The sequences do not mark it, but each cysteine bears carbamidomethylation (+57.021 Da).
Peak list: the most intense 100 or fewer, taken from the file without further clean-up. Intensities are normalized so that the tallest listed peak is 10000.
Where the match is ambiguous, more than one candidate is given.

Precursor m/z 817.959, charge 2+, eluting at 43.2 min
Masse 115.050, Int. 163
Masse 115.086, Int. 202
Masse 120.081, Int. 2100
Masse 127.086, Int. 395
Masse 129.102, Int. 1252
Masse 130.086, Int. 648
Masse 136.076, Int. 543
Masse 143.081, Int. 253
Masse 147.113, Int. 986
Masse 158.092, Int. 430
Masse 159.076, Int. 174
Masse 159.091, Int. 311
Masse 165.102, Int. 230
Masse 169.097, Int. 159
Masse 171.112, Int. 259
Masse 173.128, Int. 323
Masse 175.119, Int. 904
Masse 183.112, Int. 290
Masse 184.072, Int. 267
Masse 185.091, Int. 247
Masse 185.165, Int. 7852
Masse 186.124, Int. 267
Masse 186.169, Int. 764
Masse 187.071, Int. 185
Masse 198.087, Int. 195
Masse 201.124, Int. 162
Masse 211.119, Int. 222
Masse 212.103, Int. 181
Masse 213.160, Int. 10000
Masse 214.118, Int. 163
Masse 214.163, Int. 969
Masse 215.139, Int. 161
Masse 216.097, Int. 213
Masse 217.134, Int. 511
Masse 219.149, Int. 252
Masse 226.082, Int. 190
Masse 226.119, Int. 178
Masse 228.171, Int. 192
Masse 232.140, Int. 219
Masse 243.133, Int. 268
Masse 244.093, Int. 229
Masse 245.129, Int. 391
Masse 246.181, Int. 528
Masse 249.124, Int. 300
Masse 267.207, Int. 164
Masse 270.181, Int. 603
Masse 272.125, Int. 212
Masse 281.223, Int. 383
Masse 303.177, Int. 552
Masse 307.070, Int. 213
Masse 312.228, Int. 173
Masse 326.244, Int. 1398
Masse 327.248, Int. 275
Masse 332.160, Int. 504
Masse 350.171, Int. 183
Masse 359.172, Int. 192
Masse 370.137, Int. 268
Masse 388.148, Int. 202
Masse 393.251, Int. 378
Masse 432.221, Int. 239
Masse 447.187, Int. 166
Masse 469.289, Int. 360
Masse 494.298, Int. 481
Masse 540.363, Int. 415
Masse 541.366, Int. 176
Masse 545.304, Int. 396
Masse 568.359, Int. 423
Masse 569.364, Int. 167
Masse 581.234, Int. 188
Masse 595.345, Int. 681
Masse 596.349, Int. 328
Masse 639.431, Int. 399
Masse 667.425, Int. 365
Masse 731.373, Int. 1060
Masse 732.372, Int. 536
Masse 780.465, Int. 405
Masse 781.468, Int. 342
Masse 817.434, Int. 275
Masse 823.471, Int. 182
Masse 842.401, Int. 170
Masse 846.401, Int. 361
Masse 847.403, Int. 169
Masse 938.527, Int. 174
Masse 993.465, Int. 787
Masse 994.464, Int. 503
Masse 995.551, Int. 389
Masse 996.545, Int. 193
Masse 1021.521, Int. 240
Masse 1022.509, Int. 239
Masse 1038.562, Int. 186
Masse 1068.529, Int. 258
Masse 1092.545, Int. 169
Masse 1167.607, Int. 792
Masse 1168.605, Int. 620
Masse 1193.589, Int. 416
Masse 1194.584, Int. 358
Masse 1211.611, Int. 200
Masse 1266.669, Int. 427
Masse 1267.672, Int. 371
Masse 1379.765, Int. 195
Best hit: no peptide assigned
Observed mass: 1633.903 Da

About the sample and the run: Digestion of the proteins employed trypsin. Note that fragmentation was by HCD.